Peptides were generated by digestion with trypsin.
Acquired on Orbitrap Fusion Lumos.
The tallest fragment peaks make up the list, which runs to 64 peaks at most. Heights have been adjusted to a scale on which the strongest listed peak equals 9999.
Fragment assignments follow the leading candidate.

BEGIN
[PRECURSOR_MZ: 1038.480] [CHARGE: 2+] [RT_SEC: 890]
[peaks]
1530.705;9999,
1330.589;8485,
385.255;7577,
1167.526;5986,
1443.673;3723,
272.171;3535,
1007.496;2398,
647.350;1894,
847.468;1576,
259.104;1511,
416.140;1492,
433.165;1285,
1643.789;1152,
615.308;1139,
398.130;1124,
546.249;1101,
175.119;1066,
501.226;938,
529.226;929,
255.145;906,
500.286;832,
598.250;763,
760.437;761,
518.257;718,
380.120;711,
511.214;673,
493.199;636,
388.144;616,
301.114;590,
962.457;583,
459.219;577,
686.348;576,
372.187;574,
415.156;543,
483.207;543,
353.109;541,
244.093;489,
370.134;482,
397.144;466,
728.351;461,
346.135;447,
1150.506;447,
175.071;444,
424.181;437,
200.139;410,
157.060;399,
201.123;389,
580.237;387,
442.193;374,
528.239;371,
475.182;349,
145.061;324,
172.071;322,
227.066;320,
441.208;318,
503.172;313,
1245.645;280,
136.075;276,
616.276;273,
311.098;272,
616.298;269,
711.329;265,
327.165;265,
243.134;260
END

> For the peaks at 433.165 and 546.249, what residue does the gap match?
Peak-to-peak difference 113.084; matches leucine or isoleucine (L/I), residue mass 113.084.

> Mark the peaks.
175.119 (y1), 272.171 (y2), 385.255 (y3), 500.286 (y4), 647.350 (y5), 760.437 (y6), 847.468 (y7), 1007.496 (y8), 1167.526 (y9), 1330.589 (y10), 1443.673 (y11), 1530.705 (y12), 1643.789 (y13), 175.071 (b2), 433.165 (b5), 546.249 (b6), 255.145 (y2-NH3), 1150.506 (y9-NH3), 157.060 (b2-H2O), 244.093 (b3-H2O), 301.114 (b4-H2O), 415.156 (b5-H2O), 416.140 (b5-NH3), 528.239 (b6-H2O), 529.226 (b6-NH3), 728.351 (b8-H2O), 518.257 (a6), 145.061 (SG internal), 172.071 (GN internal), 201.123 (IS internal), 259.104 (SGN internal), 346.135 (SSGN internal), 372.187 (SGNI internal), 136.075 (immonium Y)

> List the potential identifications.
SSSGNISLYC[+57.0215]C[+57.0215]SIFDLPR
Probability: 99%

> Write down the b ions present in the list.
b2, b5 and b6.

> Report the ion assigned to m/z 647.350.
m/z 647.350: y5, the last 5 residues (FDLPR), charge 1+.

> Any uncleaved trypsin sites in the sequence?
No.

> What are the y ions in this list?
y1, y2, y3, y4, y5, y6, y7, y8, y9, y10, y11, y12 and y13.